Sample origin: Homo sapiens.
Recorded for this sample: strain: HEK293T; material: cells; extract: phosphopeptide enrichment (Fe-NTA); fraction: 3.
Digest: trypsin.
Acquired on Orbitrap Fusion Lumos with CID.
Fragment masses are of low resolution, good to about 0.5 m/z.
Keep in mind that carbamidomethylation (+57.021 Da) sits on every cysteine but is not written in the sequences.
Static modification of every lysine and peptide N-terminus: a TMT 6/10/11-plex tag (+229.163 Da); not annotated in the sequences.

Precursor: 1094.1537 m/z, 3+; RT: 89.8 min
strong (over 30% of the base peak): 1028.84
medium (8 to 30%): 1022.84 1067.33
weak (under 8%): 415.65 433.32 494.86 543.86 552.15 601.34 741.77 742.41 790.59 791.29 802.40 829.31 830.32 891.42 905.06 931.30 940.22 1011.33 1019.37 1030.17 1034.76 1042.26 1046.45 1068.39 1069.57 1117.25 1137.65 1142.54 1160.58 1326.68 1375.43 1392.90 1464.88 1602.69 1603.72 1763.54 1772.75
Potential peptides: {"AEGEWEDQEALDYFS(ph)DKES(ph)GK": "likely", "AEGEWEDQEALDY(ph)FSDKES(ph)GK": "unlikely"}
The peaks do not settle the modification site.
From protein: Bcl-2-associated transcription factor 1 (BCLAF1, Q9NYF8) | Neutral mass: 3279.439 Da
Peak labels (top candidate):
1602.69 b12+
1046.45 b7+
791.29 y9-H3PO4++
543.86 y5++
494.86 y5-H3PO4++
1603.72 b12+ isotope
1375.43 b19-H3PO4++
433.32 y2+
802.40 b5+